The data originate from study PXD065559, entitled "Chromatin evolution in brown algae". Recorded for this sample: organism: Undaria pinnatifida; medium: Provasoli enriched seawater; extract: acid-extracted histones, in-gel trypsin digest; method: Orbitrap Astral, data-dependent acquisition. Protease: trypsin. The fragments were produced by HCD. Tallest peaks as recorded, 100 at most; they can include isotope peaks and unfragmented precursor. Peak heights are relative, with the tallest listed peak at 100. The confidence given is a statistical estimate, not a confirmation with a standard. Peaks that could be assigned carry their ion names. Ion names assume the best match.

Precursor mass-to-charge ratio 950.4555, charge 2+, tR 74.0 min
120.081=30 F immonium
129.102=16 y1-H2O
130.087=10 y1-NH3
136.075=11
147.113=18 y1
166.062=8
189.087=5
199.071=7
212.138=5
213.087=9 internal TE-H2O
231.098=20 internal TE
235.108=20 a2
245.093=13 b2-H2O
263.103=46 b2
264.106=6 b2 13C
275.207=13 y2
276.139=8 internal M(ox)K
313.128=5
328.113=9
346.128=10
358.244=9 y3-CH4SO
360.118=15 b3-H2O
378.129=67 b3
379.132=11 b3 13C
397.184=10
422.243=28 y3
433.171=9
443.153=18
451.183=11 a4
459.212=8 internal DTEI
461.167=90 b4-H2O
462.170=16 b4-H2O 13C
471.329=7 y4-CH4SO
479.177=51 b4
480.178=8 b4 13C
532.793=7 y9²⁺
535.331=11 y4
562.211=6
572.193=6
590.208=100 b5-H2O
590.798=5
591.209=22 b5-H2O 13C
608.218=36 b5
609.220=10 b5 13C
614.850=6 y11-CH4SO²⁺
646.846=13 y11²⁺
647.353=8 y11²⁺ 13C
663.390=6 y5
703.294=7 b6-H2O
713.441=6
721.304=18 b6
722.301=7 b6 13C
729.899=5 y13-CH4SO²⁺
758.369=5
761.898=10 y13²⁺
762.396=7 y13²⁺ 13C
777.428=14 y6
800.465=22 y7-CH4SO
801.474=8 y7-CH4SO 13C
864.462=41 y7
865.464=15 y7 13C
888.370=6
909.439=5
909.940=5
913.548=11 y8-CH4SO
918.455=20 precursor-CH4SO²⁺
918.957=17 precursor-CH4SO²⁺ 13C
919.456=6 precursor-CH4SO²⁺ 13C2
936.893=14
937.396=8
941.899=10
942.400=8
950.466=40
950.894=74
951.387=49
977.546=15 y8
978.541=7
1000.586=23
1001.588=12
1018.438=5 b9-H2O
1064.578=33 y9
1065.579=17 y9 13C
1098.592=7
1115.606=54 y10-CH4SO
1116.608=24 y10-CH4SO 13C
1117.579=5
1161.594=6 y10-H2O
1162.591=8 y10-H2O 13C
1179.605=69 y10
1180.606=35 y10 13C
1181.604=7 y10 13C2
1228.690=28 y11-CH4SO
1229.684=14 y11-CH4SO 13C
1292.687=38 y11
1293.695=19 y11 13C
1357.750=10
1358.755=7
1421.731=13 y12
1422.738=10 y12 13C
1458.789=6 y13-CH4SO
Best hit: (fo)-SFDTEIDSLSNQIM(ox)KK - good
Modifications: formylation on the N-terminus and oxidation on M14; Calculated mass: 1898.8932 Da; Error: +1.7 ppm; Bond coverage: 14 of 15; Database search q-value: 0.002; Precursor neutral mass: 1898.896 Da